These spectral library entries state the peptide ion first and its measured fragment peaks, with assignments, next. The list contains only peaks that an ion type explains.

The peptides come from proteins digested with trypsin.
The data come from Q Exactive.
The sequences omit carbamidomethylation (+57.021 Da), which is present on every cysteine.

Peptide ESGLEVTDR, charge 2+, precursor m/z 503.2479
[102.055,31] [a1] / [143.118,36] [int(GL-CO)]
[158.092,13] [y1-NH3] / [171.113,9] [int(GL)]
[175.120,100] [y1] / [199.071,17] [b2-H2O]
[217.081,14] [b2] / [256.093,11] [b3-H2O]
[273.122,12] [y2-NH3] / [369.181,13] [b4-H2O]
[391.193,54] [y3] / [490.263,81] [y4]
[601.296,42] [y5-H2O] / [619.311,93] [y5]
[789.410,15] [y7]
Reliability: firm, 99%

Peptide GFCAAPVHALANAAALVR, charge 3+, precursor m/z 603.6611
[110.072,54] [Imm-H] / [115.087,2] [int(AA-CO)]
[120.081,100] [Imm-F] / [133.044,52] [Imm-C(cam)]
[141.103,4] [int(AP-CO)] / [143.082,2] [int(AA)]
[158.093,7] [y1-NH3] / [169.097,4] [int(AP)]
[175.120,23] [y1] / [177.103,67] [a2]
[181.109,6] [int(HA-CO)] / [186.087,2] [int(AN)]
[204.081,14] [int(CA-CO)] / [205.098,14] [b2]
[209.104,19] [int(HA)] / [232.077,13] [int(CA)]
[237.136,3] [int(VH)] / [240.135,3] [int(AAP)]
[257.125,3] [int(ANA)] / [257.161,4] [y2-NH3]
[303.113,16] [int(CAA)] / [334.188,10] [int(PVH)]
[365.126,6] [b3] / [405.225,9] [int(APVH)]
[458.308,9] [y4] / [529.347,10] [y5]
[545.317,3] [y11-NH3^2] / [589.350,2] [int(PVHALA)]
[600.383,8] [y6] / [651.891,2] [y13^2]
[714.425,17] [y7] / [785.465,33] [y8]
[898.550,49] [y9] / [969.588,68] [y10]
[1106.659,45] [y11] / [1205.705,6] [y12]
[1302.760,3] [y13]
Reliability: firm, 99%

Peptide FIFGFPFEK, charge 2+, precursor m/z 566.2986
[120.081,100] [Imm-F] / [129.102,6] [y1-H2O]
[130.086,3] [y1-NH3] / [147.112,2] [y1]
[217.134,13] [int(FP-CO)] / [233.165,46] [a2]
[245.129,12] [int(FP)] / [258.145,8] [y2-H2O]
[261.160,6] [b2] / [276.155,6] [y2]
[352.166,3] [int(FGF)] / [374.169,11] [int(PFE)]
[423.224,4] [y3] / [449.216,2] [int(FGFP)]
[520.277,39] [y4] / [724.363,4] [y6]
[871.434,16] [y7]
Reliability: firm, 99%